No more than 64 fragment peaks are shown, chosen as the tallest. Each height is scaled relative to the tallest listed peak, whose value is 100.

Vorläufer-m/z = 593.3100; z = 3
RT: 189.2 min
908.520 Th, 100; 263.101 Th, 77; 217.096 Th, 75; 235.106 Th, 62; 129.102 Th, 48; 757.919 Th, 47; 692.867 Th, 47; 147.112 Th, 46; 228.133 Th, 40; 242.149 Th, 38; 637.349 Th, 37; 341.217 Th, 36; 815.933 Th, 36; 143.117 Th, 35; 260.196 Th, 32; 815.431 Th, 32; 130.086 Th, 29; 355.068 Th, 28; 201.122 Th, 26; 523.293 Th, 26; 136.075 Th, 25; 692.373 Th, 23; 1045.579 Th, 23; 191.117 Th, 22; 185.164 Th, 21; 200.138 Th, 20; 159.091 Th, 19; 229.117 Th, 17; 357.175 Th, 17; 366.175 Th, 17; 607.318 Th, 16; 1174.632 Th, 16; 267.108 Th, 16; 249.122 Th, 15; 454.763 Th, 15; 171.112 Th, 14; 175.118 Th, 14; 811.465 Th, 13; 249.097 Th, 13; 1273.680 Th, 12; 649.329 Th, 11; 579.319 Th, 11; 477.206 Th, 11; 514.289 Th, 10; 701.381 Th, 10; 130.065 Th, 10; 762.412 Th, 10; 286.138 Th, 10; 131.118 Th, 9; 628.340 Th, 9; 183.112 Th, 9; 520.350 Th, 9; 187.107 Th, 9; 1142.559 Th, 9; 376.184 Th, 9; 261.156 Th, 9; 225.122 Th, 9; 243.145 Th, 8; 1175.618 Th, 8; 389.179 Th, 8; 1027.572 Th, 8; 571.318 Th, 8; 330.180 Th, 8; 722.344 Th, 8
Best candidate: FDLQVEHPYQFLLK as its M+1 isotope, 0.90
Molecular formula: C86H125N19O22; Monoisotopic mass: 1775.9247 Da; Explained intensity: 71%; Species: Homo sapiens; Residues whose order the peaks leave open: V5-E6, Y9-Q10, F11-L12
Annotated peaks:
129.10  y1-18
130.09  y1-17
136.08  immonium Y
147.11  y1
200.14  int. QV-28
201.12  int. DL-28
228.13  int. QV
229.12  int. DL
235.11  a2
242.15  int. LQ
249.10  int. EH-18
260.20  y2
261.16  int. FL
263.10  b2
267.11  int. EH
341.22  int. LQV
357.18  int. DLQ
366.18  int. VEH
376.18  b3
389.18  int. PYQ
454.76  y7^2+
520.35  y4
523.29  y8^2+
628.34  y10-18^2+
637.35  y10^2+
649.33  int. PYQFL
692.37  y11-18^2+
692.87  y11-17^2+
701.38  y11^2+
757.92  y12^2+
762.41  int. PYQFLL
811.47  y6
815.43  y13^2+
815.93  y13^2+ isotope
908.52  y7
1045.58  y8
1273.68  y10

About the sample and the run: The biological source of the sample is Homo sapiens. Sample conditions: material: glioblastoma cell line cells. Method used for fragmentation: HCD.